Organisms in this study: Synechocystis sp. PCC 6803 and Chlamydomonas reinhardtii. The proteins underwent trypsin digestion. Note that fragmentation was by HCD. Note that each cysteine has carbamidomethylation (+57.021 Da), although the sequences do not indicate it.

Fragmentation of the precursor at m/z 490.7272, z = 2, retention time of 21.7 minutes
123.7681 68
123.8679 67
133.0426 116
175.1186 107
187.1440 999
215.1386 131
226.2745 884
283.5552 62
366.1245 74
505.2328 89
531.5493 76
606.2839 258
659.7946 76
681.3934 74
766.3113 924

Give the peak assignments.
175.1186 (y1) | 505.2328 (y4) | 606.2839 (y5) | 766.3113 (y6) | 215.1386 (b2) | 187.1440 (a2) | 133.0426 (C(cam) immonium)

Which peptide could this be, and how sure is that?
TLCTNSER (firm)

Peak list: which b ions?
b2.

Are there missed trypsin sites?
The peptide contains none.

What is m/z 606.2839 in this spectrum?
The identity of the m/z 606.2839 peak is y5: the last 5 residues (TNSER), charge 1+.

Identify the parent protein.
Eukaryotic translation initiation factor 3 subunit E (CHLRE_12g498100v5, A8JGK5, Chlamydomonas reinhardtii), residues 157 to 164.